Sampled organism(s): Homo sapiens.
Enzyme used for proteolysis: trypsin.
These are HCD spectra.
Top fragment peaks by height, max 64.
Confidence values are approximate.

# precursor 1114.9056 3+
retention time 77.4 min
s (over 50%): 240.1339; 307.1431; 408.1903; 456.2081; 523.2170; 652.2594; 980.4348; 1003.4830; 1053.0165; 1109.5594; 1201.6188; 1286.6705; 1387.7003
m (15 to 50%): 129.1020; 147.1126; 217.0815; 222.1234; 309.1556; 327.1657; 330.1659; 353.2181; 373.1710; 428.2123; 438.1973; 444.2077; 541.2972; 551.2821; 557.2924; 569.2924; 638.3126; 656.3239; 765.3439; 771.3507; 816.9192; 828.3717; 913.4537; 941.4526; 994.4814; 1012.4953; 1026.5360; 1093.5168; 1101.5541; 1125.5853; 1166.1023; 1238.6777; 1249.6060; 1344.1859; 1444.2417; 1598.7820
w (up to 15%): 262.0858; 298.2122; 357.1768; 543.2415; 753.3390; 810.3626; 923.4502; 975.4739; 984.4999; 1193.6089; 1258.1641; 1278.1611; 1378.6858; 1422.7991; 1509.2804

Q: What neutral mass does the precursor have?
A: 3341.695 Da, the result of (m/z minus 1.00728) times 3.

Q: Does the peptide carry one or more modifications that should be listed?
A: Yes, specifically cyclisation to pyroglutamate on the N-terminus and carbamidomethylation on C30.

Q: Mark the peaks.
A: 147.11 y1+, 307.14 y2+, 408.19 y3+, 523.22 y4+, 652.26 y5+, 765.34 y6+, 980.43 y8+, 1093.52 y9+, 1249.61 y11+, 816.92 y14++, 1003.48 y18++, 1053.02 y19++, 1109.56 y20++, 1166.10 y21++, 1201.62 y22++, 1258.16 y23++, 1286.67 y24++, 1344.19 y25++, 1387.70 y26++, 1444.24 y27++, 240.13 b2+, 327.17 b3+, 456.21 b4+, 569.29 b5+, 656.32 b6+, 771.35 b7+, 828.37 b8+, 941.45 b9+, 1012.50 b10+, 1125.59 b11+, 1598.78 b30++, 129.10 y1-H2O+, 1278.16 y24-NH3++, 1378.69 y26-H2O++, 222.12 b2-H2O+, 309.16 b3-H2O+, 438.20 b4-H2O+, 551.28 b5-H2O+, 638.31 b6-H2O+, 753.34 b7-H2O+, 810.36 b8-H2O+, 923.45 b9-H2O+, 994.48 b10-H2O+, 428.21 a4+, 541.30 a5+, 984.50 a10+, 217.08 int. SE, 262.09 int. TC[Carbamidomethyl], 298.21 int. IAI, 330.17 int. SEL, 357.18 int. DGIA, 373.17 int. LSDG

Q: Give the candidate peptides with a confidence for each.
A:
  [Gln->pyro-Glu]-QKSELSDGIAILVGSNDRVQGVISQLEDTC[Carbamidomethyl]K, 99%

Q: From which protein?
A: Tripartite motif-containing protein 55 (TRIM55, Q9BYV6), residues 168 to 198.